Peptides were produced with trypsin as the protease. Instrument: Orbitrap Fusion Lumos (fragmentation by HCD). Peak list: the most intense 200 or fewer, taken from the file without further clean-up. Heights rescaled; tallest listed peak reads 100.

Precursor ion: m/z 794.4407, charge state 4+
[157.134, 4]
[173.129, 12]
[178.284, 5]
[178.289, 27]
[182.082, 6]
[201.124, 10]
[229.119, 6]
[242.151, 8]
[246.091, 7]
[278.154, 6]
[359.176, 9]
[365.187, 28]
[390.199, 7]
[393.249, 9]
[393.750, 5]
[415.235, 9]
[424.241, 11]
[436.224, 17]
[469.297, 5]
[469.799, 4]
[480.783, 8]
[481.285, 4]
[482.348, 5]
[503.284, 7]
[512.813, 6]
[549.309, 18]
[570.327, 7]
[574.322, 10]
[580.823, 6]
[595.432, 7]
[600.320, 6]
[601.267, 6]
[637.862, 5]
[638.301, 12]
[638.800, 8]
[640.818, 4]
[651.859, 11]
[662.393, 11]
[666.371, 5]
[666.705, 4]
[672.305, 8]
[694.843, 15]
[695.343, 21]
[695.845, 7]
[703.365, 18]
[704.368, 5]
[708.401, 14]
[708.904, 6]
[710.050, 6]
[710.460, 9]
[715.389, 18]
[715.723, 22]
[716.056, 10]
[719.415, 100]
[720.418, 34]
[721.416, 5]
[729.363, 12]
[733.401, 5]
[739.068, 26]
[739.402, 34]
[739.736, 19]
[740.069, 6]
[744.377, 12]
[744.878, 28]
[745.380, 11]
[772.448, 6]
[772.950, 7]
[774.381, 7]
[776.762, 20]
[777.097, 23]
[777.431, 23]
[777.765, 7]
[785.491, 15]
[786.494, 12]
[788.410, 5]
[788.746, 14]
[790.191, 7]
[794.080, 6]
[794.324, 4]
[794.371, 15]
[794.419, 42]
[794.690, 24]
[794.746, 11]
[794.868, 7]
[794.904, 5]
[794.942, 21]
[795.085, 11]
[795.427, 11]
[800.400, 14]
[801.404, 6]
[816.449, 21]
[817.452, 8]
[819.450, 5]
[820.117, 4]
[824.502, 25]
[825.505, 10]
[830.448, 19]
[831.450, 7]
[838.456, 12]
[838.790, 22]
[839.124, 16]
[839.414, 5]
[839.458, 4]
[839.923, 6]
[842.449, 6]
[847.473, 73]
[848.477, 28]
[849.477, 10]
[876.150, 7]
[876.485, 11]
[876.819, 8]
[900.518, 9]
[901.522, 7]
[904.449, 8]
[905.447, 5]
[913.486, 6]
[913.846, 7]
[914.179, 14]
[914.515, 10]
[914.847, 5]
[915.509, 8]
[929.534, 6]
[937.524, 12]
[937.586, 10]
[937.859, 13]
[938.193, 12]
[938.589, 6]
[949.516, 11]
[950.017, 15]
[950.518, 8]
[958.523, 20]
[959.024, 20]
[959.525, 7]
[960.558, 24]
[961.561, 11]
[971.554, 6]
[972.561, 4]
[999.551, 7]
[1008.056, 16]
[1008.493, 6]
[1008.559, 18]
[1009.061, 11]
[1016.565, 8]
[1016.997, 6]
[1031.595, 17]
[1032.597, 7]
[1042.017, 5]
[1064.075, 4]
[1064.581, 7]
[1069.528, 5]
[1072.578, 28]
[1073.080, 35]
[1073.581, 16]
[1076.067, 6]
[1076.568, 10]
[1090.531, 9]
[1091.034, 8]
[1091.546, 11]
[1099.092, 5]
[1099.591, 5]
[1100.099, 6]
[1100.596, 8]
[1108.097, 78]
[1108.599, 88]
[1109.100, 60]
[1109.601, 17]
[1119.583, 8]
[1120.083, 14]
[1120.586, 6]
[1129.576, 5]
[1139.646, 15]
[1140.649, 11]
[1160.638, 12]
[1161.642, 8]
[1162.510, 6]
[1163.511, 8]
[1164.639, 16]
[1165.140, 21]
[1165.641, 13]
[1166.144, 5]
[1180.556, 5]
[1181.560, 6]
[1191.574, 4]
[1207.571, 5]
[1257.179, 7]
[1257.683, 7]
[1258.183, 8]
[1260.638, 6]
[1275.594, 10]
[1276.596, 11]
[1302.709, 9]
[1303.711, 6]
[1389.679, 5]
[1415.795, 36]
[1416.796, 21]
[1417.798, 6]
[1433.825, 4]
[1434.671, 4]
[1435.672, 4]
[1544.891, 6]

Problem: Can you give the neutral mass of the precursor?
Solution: First m/z − 1.00728, then × 4: 3173.734 Da.

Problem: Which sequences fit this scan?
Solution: RVLLLDNLSDYIKPGMSVEAIQGIIASMK (confidence 0.99)

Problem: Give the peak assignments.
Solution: {"278.15": "y2", "365.19": "y3", "436.22": "y4", "549.31": "y5", "662.39": "y6", "719.42": "y7", "847.47": "y8", "424.24": "y8^2", "960.56": "y9", "480.78": "y9^2", "1031.60": "y10", "1160.64": "y11", "580.82": "y11^2", "1076.07": "y20^2", "1119.58": "y21^2", "482.35": "b4", "595.43": "b5", "710.46": "b6", "824.50": "b7", "937.59": "b8", "469.30": "b8^2", "512.81": "b9^2", "1139.65": "b10", "570.33": "b10^2", "1302.71": "b11", "651.86": "b11^2", "1415.80": "b12", "708.40": "b12^2", "772.45": "b13^2", "958.52": "b17^2", "1008.06": "b18^2", "1072.58": "b19^2", "715.39": "b19^3", "1108.10": "b20^2", "739.07": "b20^3", "1164.64": "b21^2", "776.76": "b21^3", "819.45": "b22^3", "1257.18": "b23^2", "838.46": "b23^3", "876.15": "b24^3", "913.85": "b25^3", "937.52": "b26^3", "830.45": "y8-NH3", "415.24": "y8-H2O^2", "949.52": "b17-H2O^2", "950.02": "b17-NH3^2", "999.55": "b18-NH3^2", "1064.08": "b19-NH3^2", "1099.09": "b20-H2O^2", "173.13": "int. LS-CO", "201.12": "int. LS", "229.12": "int. LD", "242.15": "int. IQ", "601.27": "int. PGMSVE", "469.80": "b8^2 M+1", "481.29": "y9^2 M+1", "708.90": "b12^2 M+1", "715.72": "b19^3 M+1", "716.06": "b19^3 M+2", "720.42": "y7 M+1", "721.42": "y7 M+2", "739.40": "b20^3 M+1", "739.74": "b20^3 M+2", "740.07": "b20^3 M+3", "772.95": "b13^2 M+1", "777.10": "b21^3 M+1", "777.43": "b21^3 M+2", "777.77": "b21^3 M+3", "825.51": "b7 M+1", "831.45": "y8-NH3 M+1", "838.79": "b23^3 M+1", "839.12": "b23^3 M+2", "839.46": "b23^3 M+3", "848.48": "y8 M+1", "849.48": "y8 M+2", "876.49": "b24^3 M+1", "876.82": "b24^3 M+2", "914.18": "b25^3 M+1", "914.52": "b25^3 M+2", "914.85": "b25^3 M+3", "937.86": "b26^3 M+1", "938.19": "b26^3 M+2", "938.59": "b8 M+1", "950.52": "b17-NH3^2 M+1", "959.02": "b17^2 M+1", "959.53": "b17^2 M+2", "961.56": "y9 M+1", "1008.56": "b18^2 M+1", "1009.06": "b18^2 M+2", "1032.60": "y10 M+1", "1064.58": "b19-NH3^2 M+1", "1073.08": "b19^2 M+1", "1073.58": "b19^2 M+2", "1076.57": "y20^2 M+1", "1099.59": "b20-H2O^2 M+1", "1100.10": "b20-H2O^2 M+2", "1100.60": "b20-H2O^2 M+3", "1108.60": "b20^2 M+1", "1109.10": "b20^2 M+2", "1109.60": "b20^2 M+3", "1120.08": "y21^2 M+1", "1120.59": "y21^2 M+2", "1140.65": "b10 M+1", "1161.64": "y11 M+1", "1165.14": "b21^2 M+1", "1165.64": "b21^2 M+2", "1166.14": "b21^2 M+3", "1257.68": "b23^2 M+1", "1258.18": "b23^2 M+2", "1303.71": "b11 M+1", "1416.80": "b12 M+1", "1417.80": "b12 M+2"}

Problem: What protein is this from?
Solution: Pole-localizer protein TmaR (tmaR, P0A8M8), residues 41 to 69.

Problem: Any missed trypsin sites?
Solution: Total missed: 1 (after R1).

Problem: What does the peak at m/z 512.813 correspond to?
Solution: The ion b9^2 accounts for m/z 512.813: the first 9 residues (RVLLLDNLS), charge 2+.

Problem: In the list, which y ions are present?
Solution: y2, y3, y4, y5, y6, y7, y8, y9, y10, y11, y20 and y21.